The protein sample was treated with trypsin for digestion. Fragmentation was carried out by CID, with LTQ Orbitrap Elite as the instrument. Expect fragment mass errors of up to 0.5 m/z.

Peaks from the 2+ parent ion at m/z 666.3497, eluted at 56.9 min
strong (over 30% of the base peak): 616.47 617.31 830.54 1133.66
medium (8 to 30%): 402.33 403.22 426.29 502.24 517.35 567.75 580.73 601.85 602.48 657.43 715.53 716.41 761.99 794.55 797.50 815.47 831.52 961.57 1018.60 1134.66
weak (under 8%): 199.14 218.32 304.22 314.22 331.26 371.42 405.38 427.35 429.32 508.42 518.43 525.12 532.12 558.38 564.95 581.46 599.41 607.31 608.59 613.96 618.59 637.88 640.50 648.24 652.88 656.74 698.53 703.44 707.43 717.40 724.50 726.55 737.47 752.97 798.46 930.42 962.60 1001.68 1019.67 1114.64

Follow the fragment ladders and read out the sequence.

The neutral mass of the precursor (m/z 666.3497, 2+) is 1330.685 Da.

Stepping through the y ions from the C-terminus, beginning from water plus a proton (19.018):
y2 218.32: +199.30 = a gap consistent with A + K/Q
y3 331.26: +112.94 = L/I
y4 402.33: +71.07 = A
y5 517.35: +115.02 = D
y6 616.47: +99.12 = V
y7 715.53: +99.06 = V
y8 830.54: +115.01 = D
y9 961.57: +131.03 = M
y10 1018.60: +57.03 = G
y11 1133.66: +115.06 = D
Beyond the last y ion, up to the whole peptide (MH+): 198.03 = a gap consistent with P + T, or V + V

Here is the b series, read from the N-terminus and starting from a proton (1.007):
b2 199.14: +198.13 = a gap consistent with P + T, or V + V
b3 314.22: +115.08 = D
b4 371.42: +57.20 = G
b5 502.24: +130.82 = M
b7 716.41: +214.17 = a gap consistent with D + V, or L/I + T
b8 815.47: +99.06 = V
b9 930.42: +114.95 = D
b11 1114.64: +184.22 = a gap consistent with A + L/I, or P + S
Last b ion to MH+ minus water: 199.04 = a gap consistent with A + K/Q

What the steps support is [198.13 Da]DGMDVVDAL[199.30 Da]; they leave the rest open. Mass does not tell L from I, so L stands for either.

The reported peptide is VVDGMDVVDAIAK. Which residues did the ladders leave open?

- VV: calculated 198.137, observed 198.13
- AK: calculated 199.132, observed 199.30
Its calculated mass is 1330.680 Da, and the precursor gives 1330.685.

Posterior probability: 99%
Peaks accounted for: 199.14 is b2 | 218.32 is y2 | 314.22 is b3 | 331.26 is y3 | 371.42 is b4 | 402.33 is y4 | 502.24 is b5 | 517.35 is y5 | 518.43 is y5 iso1 | 616.47 is y6 | 657.43 is p-H2O²⁺ | 715.53 is y7 | 716.41 is b7 | 717.40 is b7 iso1 | 797.50 is b8-H2O | 798.46 is b8-H2O iso1 | 815.47 is b8 | 830.54 is y8 | 831.52 is y8 iso1 | 930.42 is b9 | 961.57 is y9 | 962.60 is y9 iso1 | 1018.60 is y10 | 1019.67 is y10 iso1 | 1114.64 is b11 | 1133.66 is y11 | 1134.66 is y11 iso1